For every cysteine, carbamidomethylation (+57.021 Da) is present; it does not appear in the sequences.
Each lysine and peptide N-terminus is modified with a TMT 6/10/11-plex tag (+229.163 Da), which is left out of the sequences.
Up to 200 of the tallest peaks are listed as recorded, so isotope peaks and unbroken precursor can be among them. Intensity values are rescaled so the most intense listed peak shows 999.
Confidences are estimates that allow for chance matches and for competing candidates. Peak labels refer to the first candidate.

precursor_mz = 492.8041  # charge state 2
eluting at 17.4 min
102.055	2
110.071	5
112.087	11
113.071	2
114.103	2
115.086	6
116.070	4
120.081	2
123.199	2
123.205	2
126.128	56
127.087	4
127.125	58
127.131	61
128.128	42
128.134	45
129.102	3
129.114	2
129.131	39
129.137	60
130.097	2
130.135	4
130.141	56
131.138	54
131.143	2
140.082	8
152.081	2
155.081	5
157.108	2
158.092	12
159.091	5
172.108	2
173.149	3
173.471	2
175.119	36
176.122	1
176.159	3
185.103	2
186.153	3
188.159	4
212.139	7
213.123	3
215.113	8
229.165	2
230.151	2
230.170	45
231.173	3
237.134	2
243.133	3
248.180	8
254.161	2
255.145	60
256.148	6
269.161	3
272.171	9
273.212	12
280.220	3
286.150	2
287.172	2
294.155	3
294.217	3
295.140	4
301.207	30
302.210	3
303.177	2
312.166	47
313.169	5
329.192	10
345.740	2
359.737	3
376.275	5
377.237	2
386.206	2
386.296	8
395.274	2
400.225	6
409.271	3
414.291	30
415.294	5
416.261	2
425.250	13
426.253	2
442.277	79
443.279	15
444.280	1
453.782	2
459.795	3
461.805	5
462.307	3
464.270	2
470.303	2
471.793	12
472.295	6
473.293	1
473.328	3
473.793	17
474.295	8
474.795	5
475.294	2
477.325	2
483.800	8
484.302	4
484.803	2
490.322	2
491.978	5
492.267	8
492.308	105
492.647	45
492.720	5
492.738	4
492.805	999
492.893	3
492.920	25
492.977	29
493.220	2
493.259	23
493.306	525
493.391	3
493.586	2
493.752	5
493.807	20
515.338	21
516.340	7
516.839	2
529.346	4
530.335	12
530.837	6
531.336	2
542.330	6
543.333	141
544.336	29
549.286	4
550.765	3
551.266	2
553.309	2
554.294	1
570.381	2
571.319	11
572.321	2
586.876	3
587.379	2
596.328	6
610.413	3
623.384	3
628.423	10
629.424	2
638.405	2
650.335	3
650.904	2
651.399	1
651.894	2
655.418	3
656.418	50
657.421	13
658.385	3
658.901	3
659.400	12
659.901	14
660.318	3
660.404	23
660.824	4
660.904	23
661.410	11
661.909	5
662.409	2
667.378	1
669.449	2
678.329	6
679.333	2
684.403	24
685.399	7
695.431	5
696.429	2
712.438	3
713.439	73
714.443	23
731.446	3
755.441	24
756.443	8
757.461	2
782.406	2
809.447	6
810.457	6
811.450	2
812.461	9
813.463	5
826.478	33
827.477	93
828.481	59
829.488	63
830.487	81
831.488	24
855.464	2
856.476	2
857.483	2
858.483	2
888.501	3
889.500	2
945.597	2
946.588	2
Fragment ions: Imm-E 102.055 | Imm-R-17 112.087 | reporter ion 126.128 | int(GP-28) 127.087 | reporter ion 127.125 | reporter ion 127.131 | reporter ion 128.128 | reporter ion 128.134 | Imm-R 129.114 | reporter ion 129.131 | reporter ion 129.137 | reporter ion 130.135 | reporter ion 130.141 | reporter ion 131.138 | reporter ion 131.143 | int(GP) 155.081 | y1-18 157.108 | y1-17 158.092 | y1 175.119 | y1+i 176.122 | intact tag 230.170 | intact tag+i 231.173 | int(LE) 243.133 | y2-18 254.161 | y2-17 255.145 | y2-17+i 256.148 | y2 272.171 | a1 273.212 | b1 301.207 | b1+i 302.210 | y3-17 312.166 | y3-17+i 313.169 | y3 329.192 | a2 386.296 | b2 414.291 | b2+i 415.294 | y4-17 425.250 | y4-17+i 426.253 | y4 442.277 | y4+i 443.279 | y4+2i 444.280 | precursor-18^2 483.800 | precursor-18^2+i 484.302 | precursor-18^2+2i 484.803 | precursor^2 492.805 | a3 515.338 | a3+i 516.340 | b3 543.333 | b3+i 544.336 | y5-18 553.309 | y5-17 554.294 | y5 571.319 | y5+i 572.321 | a4 628.423 | a4+i 629.424 | b4-18 638.405 | b4 656.418 | b4+i 657.421 | y6-17 667.378 | y6 684.403 | b5-18 695.431 | b5-18+i 696.429 | b5 713.439 | b5+i 714.443
Top candidate: ALELGPR
Assignment confidence: 99%
Other candidates: none
Modifications: only the fixed ones; Formula: C41[13C]4H78N11[15N]O12; Theoretical neutral mass: 983.5967 Da; Precursor mass error: -3.1 ppm; Share of listed intensity explained: 59%; Bonds covered: 6 of 6; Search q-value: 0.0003; Source protein: Ubiquitin carboxyl-terminal hydrolase (CTHT_0032880, G0S5G5); Position in protein: 222-228; Measured neutral mass: 983.594 Da; Order not fixed by the main ion series: none
Further peaks fit a co-eluting peptide: KMVEIIQR (3+), giving y2 303.177 | y3 416.261 | y4 529.346 | y5 658.385 | y7 888.501

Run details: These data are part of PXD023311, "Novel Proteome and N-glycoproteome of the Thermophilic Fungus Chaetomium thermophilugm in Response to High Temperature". The sample under study is from Thermochaetoides thermophila. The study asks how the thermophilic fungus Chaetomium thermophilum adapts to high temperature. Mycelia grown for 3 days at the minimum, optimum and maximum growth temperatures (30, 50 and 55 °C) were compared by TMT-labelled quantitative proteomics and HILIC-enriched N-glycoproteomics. Enzymatic digestion was performed using trypsin. Mass spectrometer: Q Exactive Plus. Fragmentation method: HCD.